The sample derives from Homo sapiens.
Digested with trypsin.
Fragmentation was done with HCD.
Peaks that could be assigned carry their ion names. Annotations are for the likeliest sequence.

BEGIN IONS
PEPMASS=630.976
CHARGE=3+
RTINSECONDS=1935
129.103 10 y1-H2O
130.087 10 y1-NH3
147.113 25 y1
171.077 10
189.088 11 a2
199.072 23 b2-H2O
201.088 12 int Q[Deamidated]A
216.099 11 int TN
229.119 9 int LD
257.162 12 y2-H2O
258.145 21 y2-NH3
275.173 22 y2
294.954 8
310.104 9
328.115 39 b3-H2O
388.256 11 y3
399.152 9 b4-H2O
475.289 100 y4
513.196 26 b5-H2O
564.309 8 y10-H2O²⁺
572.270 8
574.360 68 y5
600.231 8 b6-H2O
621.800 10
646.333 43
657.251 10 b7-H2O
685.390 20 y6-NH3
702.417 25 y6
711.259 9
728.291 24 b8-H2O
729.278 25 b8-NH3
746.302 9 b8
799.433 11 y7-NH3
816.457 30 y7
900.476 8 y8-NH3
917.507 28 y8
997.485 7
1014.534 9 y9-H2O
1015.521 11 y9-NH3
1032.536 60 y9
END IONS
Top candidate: ESQ[Deamidated]ANSGALDTNQVSLQK
Assignment confidence: very strong, 98%
Modified residues: deamidation on Q3
Calculated mass: 1889.8967 Da
Matched intensity: 87%
Protein match: Neurotrophin receptor-interacting factor homolog (ZNF274, Q96GC6)
Protein's organism: Homo sapiens
Observed mass: 1889.906 Da
Order taken from the database: E1-A8